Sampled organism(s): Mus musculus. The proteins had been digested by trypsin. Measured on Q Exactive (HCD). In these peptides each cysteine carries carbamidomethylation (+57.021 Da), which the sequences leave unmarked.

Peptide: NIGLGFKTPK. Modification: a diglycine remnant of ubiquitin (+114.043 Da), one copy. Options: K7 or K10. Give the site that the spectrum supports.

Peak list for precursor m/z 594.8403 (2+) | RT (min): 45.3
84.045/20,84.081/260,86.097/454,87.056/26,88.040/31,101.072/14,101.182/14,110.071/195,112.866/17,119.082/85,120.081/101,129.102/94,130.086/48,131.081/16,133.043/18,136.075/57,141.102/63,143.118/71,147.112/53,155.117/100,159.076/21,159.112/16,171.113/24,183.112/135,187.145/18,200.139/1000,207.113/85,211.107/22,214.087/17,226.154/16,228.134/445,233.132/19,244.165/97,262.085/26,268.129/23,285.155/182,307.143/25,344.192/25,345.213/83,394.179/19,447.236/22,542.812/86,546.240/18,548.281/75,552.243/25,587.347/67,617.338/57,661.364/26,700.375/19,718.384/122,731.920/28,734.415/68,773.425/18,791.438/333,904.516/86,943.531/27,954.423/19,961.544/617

Looking at y1 at 147.112, y2 at 244.165 and y3 at 345.213, the match is with K7, not with K10. Modified at K7: NIGLGFK[GG]TPK.

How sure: firm, 99%
Fragment annotation: 147.112 is y1 | 244.165 is y2 | 345.213 is y3 | 587.347 is y4 | 734.415 is y5 | 791.438 is y6 | 904.516 is y7 | 961.544 is y8 | 228.134 is b2 | 285.155 is b3 | 129.102 is y1-H2O | 130.086 is y1-NH3 | 226.154 is y2-H2O | 773.425 is y6-H2O | 943.531 is y8-H2O | 211.107 is b2-NH3 | 268.129 is b3-NH3 | 87.056 is a1 | 200.139 is a2 | 143.118 is int. IG-CO | 171.113 is int. IG | 344.192 is int. K[GG]T | 447.236 is int. GFK[GG] | 548.281 is int. GFK[GG]T | 84.081 is immonium K-NH3 | 86.097 is immonium L/I | 120.081 is immonium F